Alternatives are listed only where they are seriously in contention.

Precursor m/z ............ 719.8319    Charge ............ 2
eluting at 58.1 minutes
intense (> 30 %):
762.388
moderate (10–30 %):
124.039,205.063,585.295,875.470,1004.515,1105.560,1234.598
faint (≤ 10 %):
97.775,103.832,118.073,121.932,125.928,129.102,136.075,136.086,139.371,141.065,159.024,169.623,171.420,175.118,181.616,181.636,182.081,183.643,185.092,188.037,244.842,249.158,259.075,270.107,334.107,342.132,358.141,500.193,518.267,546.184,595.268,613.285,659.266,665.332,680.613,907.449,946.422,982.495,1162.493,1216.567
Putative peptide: GM[+15.9949]ETELPFGSAQR (confidence 99%)
Modified residues: oxidation on M2; Intensity explained: 64%; Source protein: Protein TIC 214 (TIC214, P56785); Position in protein: 890-902; Observed mass: 1437.649 Da
Fragment assignments:
m/z 141.065: b2-64
m/z 175.118: y1
m/z 205.063: b2
m/z 270.107: b3-64
m/z 334.107: b3
m/z 500.193: b5-64
m/z 518.267: y5
m/z 546.184: b5-18
m/z 613.285: b6-64
m/z 659.266: b6-18
m/z 665.332: y6
m/z 762.388: y7
m/z 875.470: y8
m/z 1004.515: y9
m/z 1105.560: y10
m/z 1234.598: y11

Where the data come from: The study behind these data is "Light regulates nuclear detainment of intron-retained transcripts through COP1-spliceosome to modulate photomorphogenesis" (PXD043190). Sample organism: Arabidopsis thaliana. The sample: genotype: DCS1 overexpression (YFP tag); treatment: immunoprecipitation bait DCS1 (YFP tag). Protein cleavage by trypsin. For these measurements the instrument was Orbitrap Fusion and fragmentation was done by HCD.